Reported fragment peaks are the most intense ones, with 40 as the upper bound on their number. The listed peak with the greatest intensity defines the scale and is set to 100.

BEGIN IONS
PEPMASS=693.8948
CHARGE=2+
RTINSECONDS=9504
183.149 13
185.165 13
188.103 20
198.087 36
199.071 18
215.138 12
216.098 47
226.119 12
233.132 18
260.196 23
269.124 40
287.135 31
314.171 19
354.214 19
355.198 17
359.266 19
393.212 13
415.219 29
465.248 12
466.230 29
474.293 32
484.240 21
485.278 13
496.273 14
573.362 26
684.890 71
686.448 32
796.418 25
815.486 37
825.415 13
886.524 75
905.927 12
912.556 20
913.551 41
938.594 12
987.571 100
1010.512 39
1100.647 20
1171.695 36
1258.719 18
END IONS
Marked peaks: 987.57 is y9, 886.52 is y8, 684.89 is parent-H2O 2+, 216.10 is b2, 269.12 is b3-H2O, 1010.51 is b10-H2O, 815.49 is y7, 1171.70 is y11, 198.09 is b2-H2O, 686.45 is y6, 474.29 is y4, 287.14 is b3, 415.22 is internal-LTAE, 573.36 is y5, 796.42 is b8-H2O, 260.20 is y2, 484.24 is b5-NH3, 1100.65 is y10, 188.10 is a2, 359.27 is y3, 314.17 is internal-AEL, 1258.72 is y12, 199.07 is b2-NH3, 215.14 is internal-LT
Candidate sequences:
1. QSALTAELVDVLK (prob. 0.99)
PTMs: none
Molecular formula: C61H107N15O21
Error: -1.1 ppm
Matched intensity: 75%
Bond coverage: 11 of 12
Organism: Chlorobaculum tepidum
Order taken from the database: L12-K13

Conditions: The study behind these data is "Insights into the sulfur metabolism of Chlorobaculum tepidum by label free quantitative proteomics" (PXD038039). The sample was obtained from Chlorobaculum tepidum TLS. Experimental condition: material: whole cell lysate; time: 40 hours post incubation. The peptides come from proteins digested with trypsin. MS/MS fragmentation: HCD.